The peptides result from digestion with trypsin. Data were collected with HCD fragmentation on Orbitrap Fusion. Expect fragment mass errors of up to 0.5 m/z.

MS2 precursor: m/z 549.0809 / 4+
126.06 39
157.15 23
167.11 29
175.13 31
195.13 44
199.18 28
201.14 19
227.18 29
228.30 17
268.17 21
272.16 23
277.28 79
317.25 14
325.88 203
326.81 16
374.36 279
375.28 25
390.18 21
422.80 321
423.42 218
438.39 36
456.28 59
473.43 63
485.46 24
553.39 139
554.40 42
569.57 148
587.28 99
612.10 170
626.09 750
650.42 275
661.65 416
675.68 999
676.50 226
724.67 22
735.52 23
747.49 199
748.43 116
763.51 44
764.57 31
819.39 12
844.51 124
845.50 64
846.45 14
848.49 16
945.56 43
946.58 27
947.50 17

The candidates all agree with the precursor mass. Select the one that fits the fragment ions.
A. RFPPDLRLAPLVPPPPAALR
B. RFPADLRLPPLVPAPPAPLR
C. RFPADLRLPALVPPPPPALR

Option: C; peptide: RFPADLRLPALVPPPPPALR. b and y ions matched to peaks: 5 for A, 12 for B and 19 for C.

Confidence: confident
Ion assignments: 175.13 y1; 456.28 y4; 553.39 y5; 277.28 y5 2+; 650.42 y6; 325.88 y6 2+; 747.49 y7; 374.36 y7 2+; 844.51 y8; 422.80 y8 2+; 945.56 y18 2+; 587.28 b5; 485.46 b8 2+; 569.57 b10 2+; 626.09 b11 2+; 675.68 b12 2+; 157.15 y1-H2O; 763.51 b14-H2O 2+; 554.40 y5 isotope; 748.43 y7 isotope; 845.50 y8 isotope